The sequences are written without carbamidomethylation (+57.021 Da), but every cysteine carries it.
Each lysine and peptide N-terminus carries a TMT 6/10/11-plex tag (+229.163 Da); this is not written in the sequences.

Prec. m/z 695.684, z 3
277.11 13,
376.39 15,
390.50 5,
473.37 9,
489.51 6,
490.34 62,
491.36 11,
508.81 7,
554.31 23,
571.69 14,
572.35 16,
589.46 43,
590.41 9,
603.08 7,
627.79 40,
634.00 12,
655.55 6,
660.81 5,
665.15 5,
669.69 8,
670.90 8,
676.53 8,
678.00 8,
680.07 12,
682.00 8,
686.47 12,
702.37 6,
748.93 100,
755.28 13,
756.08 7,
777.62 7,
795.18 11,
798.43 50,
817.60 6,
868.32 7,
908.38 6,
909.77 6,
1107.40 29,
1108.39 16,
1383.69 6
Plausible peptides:
* EEACDCLFEIVNK (90%)
Modifications: only the fixed ones; Theoretical neutral mass: 2084.0324 Da; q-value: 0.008; Taxon: Mus musculus; Order not shown by the fragments: E1-L7
Fragment ions:
277.11 13 = unknown,
376.39 15 = y1,
390.50 5 = unknown,
473.37 9 = y2-NH3,
489.51 6 = unknown,
490.34 62 = y2,
491.36 11 = y2 isotope,
508.81 7 = unknown,
554.31 23 = b7++,
571.69 14 = unknown,
572.35 16 = y3-NH3,
589.46 43 = y3,
590.41 9 = y3 isotope,
603.08 7 = unknown,
627.79 40 = b8++,
634.00 12 = unknown,
655.55 6 = unknown,
660.81 5 = unknown,
665.15 5 = unknown,
669.69 8 = unknown,
670.90 8 = unknown,
676.53 8 = unknown,
678.00 8 = unknown,
680.07 12 = unknown,
682.00 8 = unknown,
686.47 12 = unknown,
702.37 6 = y4,
748.93 100 = b10++,
755.28 13 = y10-H2O++ or y10-NH3++,
756.08 7 = unknown,
777.62 7 = unknown,
795.18 11 = unknown,
798.43 50 = b11++,
817.60 6 = unknown,
868.32 7 = unknown,
908.38 6 = unknown,
909.77 6 = unknown,
1107.40 29 = b7,
1108.39 16 = b7 isotope,
1383.69 6 = b9

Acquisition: The study covers Homo sapiens and Mus musculus. Conditions of this sample: material: sorted blood reticulocytes; method: TMT multiplexed, SPS-MS3 with FAIMS; fraction: BPRP fraction 01. Protein digestion was performed with trypsin. Precursors were fragmented using CID. Expect fragment mass errors of up to 0.5 m/z.